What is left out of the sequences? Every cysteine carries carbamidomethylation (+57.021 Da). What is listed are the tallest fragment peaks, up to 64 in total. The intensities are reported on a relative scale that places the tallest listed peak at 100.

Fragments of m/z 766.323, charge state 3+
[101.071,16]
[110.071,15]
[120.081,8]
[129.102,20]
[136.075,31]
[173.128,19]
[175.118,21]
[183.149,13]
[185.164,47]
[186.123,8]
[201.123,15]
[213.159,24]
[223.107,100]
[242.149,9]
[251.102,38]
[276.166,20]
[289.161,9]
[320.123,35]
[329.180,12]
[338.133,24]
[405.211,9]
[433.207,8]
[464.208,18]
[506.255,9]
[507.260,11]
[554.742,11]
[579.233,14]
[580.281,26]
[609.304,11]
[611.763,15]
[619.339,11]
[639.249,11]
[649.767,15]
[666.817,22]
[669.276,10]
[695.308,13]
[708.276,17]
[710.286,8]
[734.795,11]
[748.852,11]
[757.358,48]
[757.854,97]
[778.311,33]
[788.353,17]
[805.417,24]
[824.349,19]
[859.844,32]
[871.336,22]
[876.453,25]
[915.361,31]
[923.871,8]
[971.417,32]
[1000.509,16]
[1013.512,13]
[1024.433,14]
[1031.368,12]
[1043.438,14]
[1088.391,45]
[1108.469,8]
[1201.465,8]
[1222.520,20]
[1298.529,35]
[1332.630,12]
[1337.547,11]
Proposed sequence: TYAVQYSM[+15.9949]DGGHFEDYQGGR [90%]
PTMs: oxidation on M8 | Molecular formula: C99H137N27O35S | Intensity explained: 20% | Measured neutral mass: 2295.947 Da | Stretches of unproven order: T1-M8, Y16-Q17
Identified fragments:
y8 971.417
imm Y 136.075
y5 580.281
y1 175.118
y11 1222.520
y7 824.349
imm Q 101.071
y11(2+) 611.763
imm H 110.071
y6 695.308
y9(2+) 554.742
y12 1337.547
y12(2+) 669.276
y3 289.161
y9 1108.469
imm F 120.081

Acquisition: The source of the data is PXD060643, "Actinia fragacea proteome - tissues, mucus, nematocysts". The sample material stems from Actinia fragacea. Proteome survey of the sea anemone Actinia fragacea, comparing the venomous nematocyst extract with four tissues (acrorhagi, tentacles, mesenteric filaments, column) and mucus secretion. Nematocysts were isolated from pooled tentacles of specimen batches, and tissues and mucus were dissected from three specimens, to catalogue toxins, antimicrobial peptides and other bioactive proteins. Sample details: material: nematocysts; extract: SDT buffer protein extract, trypsin digest. The protease used was trypsin. Tandem mass spectra were obtained on Q Exactive HF.